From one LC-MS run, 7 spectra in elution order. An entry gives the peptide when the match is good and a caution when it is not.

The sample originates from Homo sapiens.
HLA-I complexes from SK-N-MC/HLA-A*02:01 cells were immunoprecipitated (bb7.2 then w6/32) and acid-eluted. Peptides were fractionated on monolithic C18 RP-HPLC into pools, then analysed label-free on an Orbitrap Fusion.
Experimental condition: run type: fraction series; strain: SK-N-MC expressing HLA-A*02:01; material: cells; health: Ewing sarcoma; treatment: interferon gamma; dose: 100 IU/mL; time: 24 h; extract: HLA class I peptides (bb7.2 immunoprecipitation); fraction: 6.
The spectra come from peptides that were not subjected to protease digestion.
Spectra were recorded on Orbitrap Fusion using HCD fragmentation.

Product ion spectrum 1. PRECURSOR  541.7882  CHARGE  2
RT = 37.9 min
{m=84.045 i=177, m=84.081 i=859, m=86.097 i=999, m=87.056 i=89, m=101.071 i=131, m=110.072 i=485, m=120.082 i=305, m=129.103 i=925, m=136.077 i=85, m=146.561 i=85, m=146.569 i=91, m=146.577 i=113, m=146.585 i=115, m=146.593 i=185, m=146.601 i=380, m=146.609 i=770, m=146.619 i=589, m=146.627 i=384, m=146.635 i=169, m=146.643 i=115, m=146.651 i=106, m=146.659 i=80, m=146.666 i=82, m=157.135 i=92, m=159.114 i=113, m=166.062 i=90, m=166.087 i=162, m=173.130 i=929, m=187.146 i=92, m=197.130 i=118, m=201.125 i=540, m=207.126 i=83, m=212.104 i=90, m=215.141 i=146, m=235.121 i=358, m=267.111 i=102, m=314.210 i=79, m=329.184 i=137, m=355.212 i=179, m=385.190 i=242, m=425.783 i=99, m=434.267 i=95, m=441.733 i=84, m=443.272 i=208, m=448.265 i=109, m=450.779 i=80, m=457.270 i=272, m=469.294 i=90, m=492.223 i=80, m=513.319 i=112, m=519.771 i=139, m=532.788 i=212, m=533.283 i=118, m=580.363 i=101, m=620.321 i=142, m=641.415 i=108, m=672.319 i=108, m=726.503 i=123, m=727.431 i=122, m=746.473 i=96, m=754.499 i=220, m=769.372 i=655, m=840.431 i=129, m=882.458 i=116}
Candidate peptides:
- SLLPHEQKM (confidence 0.80)
Measured neutral mass: 1081.562 Da
Peak identities: imm E-18 (84.045) | imm K-17 (84.081) | imm L/I (86.097) | imm Q (101.071) | imm H (110.072) | a2 (173.130) | b2 (201.125) | b3 (314.210) | y6^2 (385.190) | y7^2 (441.733) | int(PHEQ) (492.223) | precursor-18^2 (532.788) | precursor-17^2 (533.283) | int(PHEQK) (620.321) | y5 (672.319) | y6 (769.372) | y7 (882.458)

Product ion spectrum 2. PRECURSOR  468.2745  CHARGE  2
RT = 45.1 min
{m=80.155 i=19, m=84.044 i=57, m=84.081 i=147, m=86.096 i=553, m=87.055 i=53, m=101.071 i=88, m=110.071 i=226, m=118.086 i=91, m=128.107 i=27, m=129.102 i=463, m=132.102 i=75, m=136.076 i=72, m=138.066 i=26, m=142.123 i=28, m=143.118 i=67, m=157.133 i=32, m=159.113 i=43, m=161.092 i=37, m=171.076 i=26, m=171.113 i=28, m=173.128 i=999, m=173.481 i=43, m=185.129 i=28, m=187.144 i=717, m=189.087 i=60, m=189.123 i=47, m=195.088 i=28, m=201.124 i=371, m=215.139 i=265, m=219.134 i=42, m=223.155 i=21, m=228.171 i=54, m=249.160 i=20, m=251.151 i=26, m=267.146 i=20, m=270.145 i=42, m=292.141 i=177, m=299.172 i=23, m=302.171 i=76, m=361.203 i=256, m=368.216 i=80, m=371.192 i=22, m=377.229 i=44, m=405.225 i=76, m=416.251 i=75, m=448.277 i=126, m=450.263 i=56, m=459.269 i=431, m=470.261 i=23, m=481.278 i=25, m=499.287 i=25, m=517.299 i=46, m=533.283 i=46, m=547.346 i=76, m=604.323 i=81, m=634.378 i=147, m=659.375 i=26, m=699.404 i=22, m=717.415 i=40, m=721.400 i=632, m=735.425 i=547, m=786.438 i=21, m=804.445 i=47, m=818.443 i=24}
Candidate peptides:
- SLTSVKTSL (confidence 0.99)
Mass error: +1.0 ppm
Cleavages seen: 6 of 8
Measured neutral mass: 934.534 Da
Peak identities: imm K-17 (84.081) | imm L/I (86.096) | y1 (132.102) | int(TS-28) (161.092) | int(TS-18) (171.076) | a2 (173.128) | int(LT-28) (187.144) | int(TS) (189.087) | b2 (201.124) | int(LT) (215.139) | y2 (219.134) | int(VK) (228.171) | b3 (302.171) | y7^2 (368.216) | b4-18 (371.192) | int(TSVK) (416.251) | y4 (448.277) | precursor-18^2 (459.269) | b5-18 (470.261) | y5 (547.346) | y6 (634.378) | b7-18 (699.404) | b7 (717.415) | y7 (735.425) | b8-18 (786.438) | b8 (804.445)

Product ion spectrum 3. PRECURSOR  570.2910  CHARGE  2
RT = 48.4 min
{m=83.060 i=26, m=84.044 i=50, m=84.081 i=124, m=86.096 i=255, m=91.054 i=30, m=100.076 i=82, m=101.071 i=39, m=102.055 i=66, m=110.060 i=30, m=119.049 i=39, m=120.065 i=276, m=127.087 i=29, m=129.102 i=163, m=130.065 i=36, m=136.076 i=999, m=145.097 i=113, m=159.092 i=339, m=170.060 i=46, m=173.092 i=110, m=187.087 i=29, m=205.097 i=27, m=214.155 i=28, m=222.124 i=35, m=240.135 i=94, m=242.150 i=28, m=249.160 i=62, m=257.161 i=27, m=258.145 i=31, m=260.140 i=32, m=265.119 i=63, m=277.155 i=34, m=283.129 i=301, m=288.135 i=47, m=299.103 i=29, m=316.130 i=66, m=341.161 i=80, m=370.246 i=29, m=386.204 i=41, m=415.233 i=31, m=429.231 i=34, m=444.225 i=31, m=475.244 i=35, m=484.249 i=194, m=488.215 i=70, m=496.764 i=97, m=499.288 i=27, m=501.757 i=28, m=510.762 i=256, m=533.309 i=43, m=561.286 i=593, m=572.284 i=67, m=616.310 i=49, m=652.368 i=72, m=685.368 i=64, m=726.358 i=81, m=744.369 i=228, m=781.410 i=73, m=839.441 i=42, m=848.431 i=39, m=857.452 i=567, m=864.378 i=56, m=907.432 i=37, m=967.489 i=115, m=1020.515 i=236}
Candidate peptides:
- ATWEKQIYT (confidence 0.99)
Mass error: +1.4 ppm
Cleavages seen: 7 of 8
Measured neutral mass: 1138.567 Da
Peak identities: imm E-18 (84.044) | imm K-17 (84.081) | imm L/I (86.096) | imm Q (101.071) | y1-18 (102.055) | y1 (120.065) | imm Y (136.076) | a2 (145.097) | imm W (159.092) | b2 (173.092) | int(QI-28) (214.155) | int(EK-18) (240.135) | int(QI) (242.150) | int(IY-28) (249.160) | int(KQ) (257.161) | int(EK) (258.145) | int(TW-28) (260.140) | y2-18 (265.119) | int(IY) (277.155) | y2 (283.129) | int(TW) (288.135) | int(WE) (316.130) | b3-18 (341.161) | int(KQI) (370.246) | int(EKQ) (386.204) | b7^2 (429.231) | int(WEK) (444.225) | y7-18^2 (475.244) | y7^2 (484.249) | b4 (488.215) | int(EKQI) (499.288) | b8-18^2 (501.757) | b8^2 (510.762) | int(KQIY) (533.309) | precursor-18^2 (561.286) | int(WEKQ) (572.284) | b5 (616.310) | y5 (652.368) | b6-18 (726.358) | b6 (744.369) | y6 (781.410) | b7-18 (839.441) | b7 (857.452) | y7 (967.489) | b8 (1020.515)

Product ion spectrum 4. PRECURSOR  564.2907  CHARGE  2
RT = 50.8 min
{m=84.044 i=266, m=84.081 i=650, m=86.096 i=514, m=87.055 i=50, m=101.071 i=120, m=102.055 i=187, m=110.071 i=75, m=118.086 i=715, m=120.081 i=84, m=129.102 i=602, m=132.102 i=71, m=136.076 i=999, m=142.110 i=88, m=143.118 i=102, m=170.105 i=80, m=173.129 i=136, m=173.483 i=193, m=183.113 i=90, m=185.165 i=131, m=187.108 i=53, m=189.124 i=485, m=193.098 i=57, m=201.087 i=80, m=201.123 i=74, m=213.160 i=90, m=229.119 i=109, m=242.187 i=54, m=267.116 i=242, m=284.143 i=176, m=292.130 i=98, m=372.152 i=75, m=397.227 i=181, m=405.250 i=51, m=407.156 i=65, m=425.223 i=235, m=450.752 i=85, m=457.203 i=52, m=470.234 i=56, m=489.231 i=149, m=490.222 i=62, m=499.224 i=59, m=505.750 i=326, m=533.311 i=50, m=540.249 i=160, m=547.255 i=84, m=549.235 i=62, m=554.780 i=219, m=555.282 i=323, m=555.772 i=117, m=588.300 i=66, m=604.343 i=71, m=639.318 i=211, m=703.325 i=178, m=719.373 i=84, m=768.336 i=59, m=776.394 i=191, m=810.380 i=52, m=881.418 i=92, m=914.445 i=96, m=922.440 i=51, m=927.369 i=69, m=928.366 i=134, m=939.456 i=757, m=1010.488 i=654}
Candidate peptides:
- KLYQADGYAV (confidence 0.99)
Mass error: +0.9 ppm
Cleavages seen: 8 of 9
Measured neutral mass: 1126.567 Da
Peak identities: imm Q-17 (84.044) | imm K-17 (84.081) | imm L/I (86.096) | imm Q (101.071) | y1 (118.086) | imm Y (136.076) | y2 (189.124) | b2 (242.187) | int(YQ) (292.130) | int(QADG) (372.152) | b3 (405.250) | int(ADGY) (407.156) | b8^2 (470.234) | b9^2 (505.750) | b4 (533.311) | precursor-18^2 (555.282) | precursor-17^2 (555.772) | b5 (604.343) | b6 (719.373) | b7 (776.394) | b8-17 (922.440) | b8 (939.456) | b9 (1010.488)

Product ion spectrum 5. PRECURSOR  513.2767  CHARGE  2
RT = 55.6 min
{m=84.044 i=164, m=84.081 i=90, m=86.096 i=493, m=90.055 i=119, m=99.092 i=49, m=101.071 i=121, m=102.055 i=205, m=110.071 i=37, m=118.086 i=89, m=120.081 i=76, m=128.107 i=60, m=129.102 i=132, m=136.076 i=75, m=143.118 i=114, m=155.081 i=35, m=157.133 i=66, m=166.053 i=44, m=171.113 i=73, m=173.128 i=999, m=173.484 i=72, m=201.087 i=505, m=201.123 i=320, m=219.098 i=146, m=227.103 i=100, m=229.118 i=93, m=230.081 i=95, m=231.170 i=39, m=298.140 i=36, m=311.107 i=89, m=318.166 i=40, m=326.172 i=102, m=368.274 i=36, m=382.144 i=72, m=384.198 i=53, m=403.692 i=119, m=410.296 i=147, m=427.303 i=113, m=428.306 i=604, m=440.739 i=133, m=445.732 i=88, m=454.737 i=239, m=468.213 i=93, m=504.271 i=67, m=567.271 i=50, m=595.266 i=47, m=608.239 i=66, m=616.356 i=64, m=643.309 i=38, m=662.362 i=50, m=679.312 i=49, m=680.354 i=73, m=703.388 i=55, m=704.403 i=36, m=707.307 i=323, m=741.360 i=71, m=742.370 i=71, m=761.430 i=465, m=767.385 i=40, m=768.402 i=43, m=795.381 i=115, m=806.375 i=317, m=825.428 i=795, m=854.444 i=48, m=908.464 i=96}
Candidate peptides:
- TVGSRM[+15.9949]FLV (confidence 0.99)
Mass error: +1.3 ppm
Cleavages seen: 4 of 8
Measured neutral mass: 1024.539 Da
Peak identities: imm L/I (86.096) | y1 (118.086) | imm F (120.081) | a2 (173.128) | b2 (201.123) | y2 (231.170) | b8-18^2 (445.732) | b8^2 (454.737) | precursor-18^2 (504.271) | y7-64 (761.430) | a7 (767.385) | y6 (768.402) | b7 (795.381) | y7 (825.428) | b8 (908.464)

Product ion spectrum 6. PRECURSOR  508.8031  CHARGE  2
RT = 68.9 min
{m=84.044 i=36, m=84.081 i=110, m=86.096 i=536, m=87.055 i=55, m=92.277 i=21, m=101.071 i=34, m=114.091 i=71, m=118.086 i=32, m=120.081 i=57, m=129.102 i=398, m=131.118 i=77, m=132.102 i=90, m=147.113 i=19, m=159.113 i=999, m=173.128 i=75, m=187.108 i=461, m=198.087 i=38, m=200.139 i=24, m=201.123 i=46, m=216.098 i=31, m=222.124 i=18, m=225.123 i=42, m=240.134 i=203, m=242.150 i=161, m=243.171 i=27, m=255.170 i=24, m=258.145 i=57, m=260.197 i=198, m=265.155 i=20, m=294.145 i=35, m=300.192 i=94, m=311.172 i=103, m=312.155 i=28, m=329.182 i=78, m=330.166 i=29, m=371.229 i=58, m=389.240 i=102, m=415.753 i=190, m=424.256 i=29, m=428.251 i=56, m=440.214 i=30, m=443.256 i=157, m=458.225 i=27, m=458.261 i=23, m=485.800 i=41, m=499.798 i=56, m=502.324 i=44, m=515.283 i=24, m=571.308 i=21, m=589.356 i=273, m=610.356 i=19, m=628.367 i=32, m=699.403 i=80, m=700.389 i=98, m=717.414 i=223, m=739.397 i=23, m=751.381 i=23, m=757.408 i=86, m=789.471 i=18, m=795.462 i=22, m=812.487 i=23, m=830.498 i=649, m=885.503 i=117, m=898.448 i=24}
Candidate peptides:
- SVLQSIEKI (confidence 0.99)
Mass error: +0.3 ppm
Cleavages seen: 7 of 8
Measured neutral mass: 1015.592 Da
Peak identities: imm E-18 (84.044) | imm K-17 (84.081) | imm L/I (86.096) | imm Q (101.071) | y1-18 (114.091) | y1 (132.102) | a2 (159.113) | int(SI-28) (173.128) | b2 (187.108) | int(QS-18) (198.087) | int(SI) (201.123) | int(QS) (216.098) | int(EK-18) (240.134) | int(LQ) (242.150) | y2-17 (243.171) | int(EK) (258.145) | y2 (260.197) | b3 (300.192) | int(LQS-18) (311.172) | int(SIE-18) (312.155) | int(LQS) (329.182) | int(SIE) (330.166) | y3-18 (371.229) | y3 (389.240) | y7^2 (415.753) | b4 (428.251) | b8^2 (443.256) | int(QSIE) (458.225) | int(SIEK) (458.261) | precursor-18^2 (499.798) | y4 (502.324) | b5 (515.283) | y5 (589.356) | b6-18 (610.356) | b6 (628.367) | y6-18 (699.403) | y6-17 (700.389) | y6 (717.414) | b7-18 (739.397) | b7 (757.408) | y7-18 (812.487) | y7 (830.498) | b8 (885.503)

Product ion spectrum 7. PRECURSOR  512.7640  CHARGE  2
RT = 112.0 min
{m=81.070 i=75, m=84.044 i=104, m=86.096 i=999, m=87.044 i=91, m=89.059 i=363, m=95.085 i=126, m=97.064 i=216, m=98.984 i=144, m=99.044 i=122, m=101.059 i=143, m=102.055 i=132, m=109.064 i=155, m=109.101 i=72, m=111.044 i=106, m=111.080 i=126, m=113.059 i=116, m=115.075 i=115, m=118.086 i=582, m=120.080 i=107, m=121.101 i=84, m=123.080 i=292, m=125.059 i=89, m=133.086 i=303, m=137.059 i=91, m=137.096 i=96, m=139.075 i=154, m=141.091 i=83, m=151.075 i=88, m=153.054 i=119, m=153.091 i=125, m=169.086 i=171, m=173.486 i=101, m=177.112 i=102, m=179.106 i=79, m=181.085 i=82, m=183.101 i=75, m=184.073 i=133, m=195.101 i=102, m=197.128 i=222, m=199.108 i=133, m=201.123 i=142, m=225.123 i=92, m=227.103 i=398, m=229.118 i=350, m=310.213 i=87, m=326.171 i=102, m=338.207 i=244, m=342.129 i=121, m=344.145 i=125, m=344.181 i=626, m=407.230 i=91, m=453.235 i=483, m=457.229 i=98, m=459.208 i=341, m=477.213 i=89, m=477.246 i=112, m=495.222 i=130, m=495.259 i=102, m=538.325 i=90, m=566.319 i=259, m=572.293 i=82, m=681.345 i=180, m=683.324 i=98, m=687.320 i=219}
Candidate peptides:
- [-17.0265]-QLLDLDPEV (confidence 0.99)
Mass error: +1.0 ppm
Cleavages seen: 6 of 8
Measured neutral mass: 1023.513 Da
Peak identities: a1 (84.044) | imm L/I (86.096) | imm E (102.055) | y1 (118.086) | a2 (197.128) | int(PE-28) (199.108) | b2 (225.123) | int(PE) (227.103) | y2-18 (229.118) | a3 (310.213) | y3-18 (326.171) | b3 (338.207) | int(DPE) (342.129) | int(DLD) (344.145) | y3 (344.181) | b4 (453.235) | int(LDLD) (457.229) | y4 (459.208) | a5 (538.325) | b5 (566.319) | y5 (572.293) | b6 (681.345) | y6 (687.320)